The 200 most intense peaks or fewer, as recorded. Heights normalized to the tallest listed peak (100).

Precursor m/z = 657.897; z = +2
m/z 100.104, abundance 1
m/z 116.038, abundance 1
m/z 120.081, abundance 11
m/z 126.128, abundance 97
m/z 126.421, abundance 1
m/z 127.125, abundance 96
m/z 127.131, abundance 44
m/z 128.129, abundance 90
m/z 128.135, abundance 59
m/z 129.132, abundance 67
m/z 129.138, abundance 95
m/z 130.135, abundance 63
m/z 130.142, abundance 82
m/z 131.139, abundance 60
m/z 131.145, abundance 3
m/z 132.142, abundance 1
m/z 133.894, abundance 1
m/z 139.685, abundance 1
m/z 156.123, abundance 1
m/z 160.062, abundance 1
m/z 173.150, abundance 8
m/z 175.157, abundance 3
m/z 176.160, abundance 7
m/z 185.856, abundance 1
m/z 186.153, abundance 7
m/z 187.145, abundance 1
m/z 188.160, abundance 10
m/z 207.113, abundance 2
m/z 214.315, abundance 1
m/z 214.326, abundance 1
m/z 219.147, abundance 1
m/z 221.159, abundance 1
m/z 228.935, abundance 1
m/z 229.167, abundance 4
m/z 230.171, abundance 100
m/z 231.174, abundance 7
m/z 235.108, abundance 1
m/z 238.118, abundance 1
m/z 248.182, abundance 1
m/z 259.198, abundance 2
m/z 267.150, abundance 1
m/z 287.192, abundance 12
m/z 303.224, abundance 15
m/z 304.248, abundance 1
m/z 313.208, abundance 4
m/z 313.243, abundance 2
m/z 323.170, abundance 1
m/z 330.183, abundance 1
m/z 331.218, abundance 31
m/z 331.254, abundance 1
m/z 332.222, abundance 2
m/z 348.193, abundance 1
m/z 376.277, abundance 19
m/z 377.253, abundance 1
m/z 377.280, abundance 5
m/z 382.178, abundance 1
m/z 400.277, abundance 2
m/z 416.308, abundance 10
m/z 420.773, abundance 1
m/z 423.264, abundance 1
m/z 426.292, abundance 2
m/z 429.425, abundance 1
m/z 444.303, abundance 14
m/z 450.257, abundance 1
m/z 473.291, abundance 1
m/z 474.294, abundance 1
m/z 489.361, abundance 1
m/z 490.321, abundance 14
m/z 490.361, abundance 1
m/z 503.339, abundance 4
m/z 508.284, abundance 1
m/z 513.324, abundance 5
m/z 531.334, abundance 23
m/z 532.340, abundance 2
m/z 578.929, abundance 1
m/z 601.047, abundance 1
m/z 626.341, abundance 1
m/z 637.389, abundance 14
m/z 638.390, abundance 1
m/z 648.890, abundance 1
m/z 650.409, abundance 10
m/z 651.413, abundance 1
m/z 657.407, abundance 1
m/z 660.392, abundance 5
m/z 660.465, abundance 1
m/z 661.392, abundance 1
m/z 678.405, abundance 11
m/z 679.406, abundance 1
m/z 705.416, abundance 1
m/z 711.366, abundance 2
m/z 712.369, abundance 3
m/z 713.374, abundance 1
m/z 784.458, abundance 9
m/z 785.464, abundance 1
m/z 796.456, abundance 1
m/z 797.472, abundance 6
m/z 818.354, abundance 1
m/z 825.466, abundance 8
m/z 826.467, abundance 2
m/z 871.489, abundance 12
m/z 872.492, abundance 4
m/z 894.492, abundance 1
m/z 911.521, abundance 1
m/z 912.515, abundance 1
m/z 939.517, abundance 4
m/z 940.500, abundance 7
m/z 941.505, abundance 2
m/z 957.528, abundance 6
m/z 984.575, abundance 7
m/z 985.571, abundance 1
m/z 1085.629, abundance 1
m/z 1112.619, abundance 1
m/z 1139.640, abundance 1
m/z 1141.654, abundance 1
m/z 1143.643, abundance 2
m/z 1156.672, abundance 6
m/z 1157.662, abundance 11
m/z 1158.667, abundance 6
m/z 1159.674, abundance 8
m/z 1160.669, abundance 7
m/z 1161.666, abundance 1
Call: [TMT6plex]-TLSFFNK[TMT6plex] - 99%
Modifications: a TMT 6/10/11-plex tag on the N-terminus and a TMT 6/10/11-plex tag on K7; Matched intensity: 87%; Cleavages seen: 6 of 6; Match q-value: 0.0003; Source protein: Collagen alpha-1(XII) chain (Col12a1, Q60847); Location: 2620-2626; Organism: Mus musculus
Fragment ions: 376.277 y1+, 490.321 y2+, 637.389 y3+, 784.458 y4+, 871.489 y5+, 984.575 y6+, 331.218 b1+, 444.303 b2+, 531.334 b3+, 678.405 b4+, 825.466 b5+, 939.517 b6+, 473.291 y2-NH3+, 426.292 b2-H2O+, 513.324 b3-H2O+, 660.392 b4-H2O+, 303.224 a1+, 416.308 a2+, 503.339 a3+, 650.409 a4+, 911.521 a6+, 648.890 precursor-H2O++, 207.113 internal SF-CO, 235.108 internal SF, 330.183 internal LSF-H2O, 348.193 internal LSF, 382.178 internal SFF, 120.081 imm F, 230.171 cleaved tag, 126.128 reporter, 127.125 reporter, 127.131 reporter, 128.129 reporter, 128.135 reporter, 129.132 reporter, 129.138 reporter, 130.135 reporter, 130.142 reporter, 131.139 reporter, 131.145 reporter, 132.142 reporter isotope, 231.174 cleaved tag isotope, 332.222 b1+ isotope, 377.280 y1+ isotope, 532.340 b3+ isotope, 638.390 y3+ isotope, 651.413 a4+ isotope, 661.392 b4-H2O+ isotope, 679.406 b4+ isotope, 785.464 y4+ isotope, 826.467 b5+ isotope, 872.492 y5+ isotope, 985.571 y6+ isotope

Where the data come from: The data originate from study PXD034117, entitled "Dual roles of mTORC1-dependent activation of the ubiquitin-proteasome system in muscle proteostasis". Derived from Mus musculus. Enzymatic digestion was performed using trypsin. Source instrument: Q Exactive HF.